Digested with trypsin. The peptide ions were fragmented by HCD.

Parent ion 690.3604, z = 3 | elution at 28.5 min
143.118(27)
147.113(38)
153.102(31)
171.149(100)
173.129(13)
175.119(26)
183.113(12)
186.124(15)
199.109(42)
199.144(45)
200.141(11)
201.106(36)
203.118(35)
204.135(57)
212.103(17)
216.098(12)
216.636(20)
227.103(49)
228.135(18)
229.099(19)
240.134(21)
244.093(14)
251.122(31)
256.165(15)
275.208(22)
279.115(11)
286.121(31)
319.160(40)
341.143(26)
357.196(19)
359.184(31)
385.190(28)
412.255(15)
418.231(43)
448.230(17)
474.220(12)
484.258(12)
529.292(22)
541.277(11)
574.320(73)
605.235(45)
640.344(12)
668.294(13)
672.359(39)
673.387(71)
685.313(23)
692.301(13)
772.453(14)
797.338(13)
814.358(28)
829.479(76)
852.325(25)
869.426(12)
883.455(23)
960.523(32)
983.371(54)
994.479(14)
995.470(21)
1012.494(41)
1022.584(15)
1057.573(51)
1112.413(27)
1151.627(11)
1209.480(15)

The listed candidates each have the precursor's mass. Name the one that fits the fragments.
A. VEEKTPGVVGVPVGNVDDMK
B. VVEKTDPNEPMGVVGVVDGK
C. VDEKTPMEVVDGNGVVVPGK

The answer is B.

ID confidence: high, 99%
Explained peaks: 147.113 y1, 171.149 a2, 186.124 y2-H2O, 199.109 int. EP-CO, 199.144 b2, 201.106 y4-NH3²⁺, 204.135 y2, 212.103 int. PN, 216.098 int. NE-CO, 227.103 int. EP, 229.099 int. PM, 244.093 int. NE, 256.165 int. GVV, 286.121 int. PMG, 319.160 y3, 385.190 int. PMGV, 418.231 y4, 474.220 int. EKTD, 484.258 int. PMGVV, 529.292 y11²⁺, 574.320 y6, 672.359 b6, 673.387 y7, 772.453 y8, 829.479 y9, 883.455 b8, 960.523 y10, 994.479 b9-H2O, 995.470 b9-NH3, 1012.494 b9, 1057.573 y11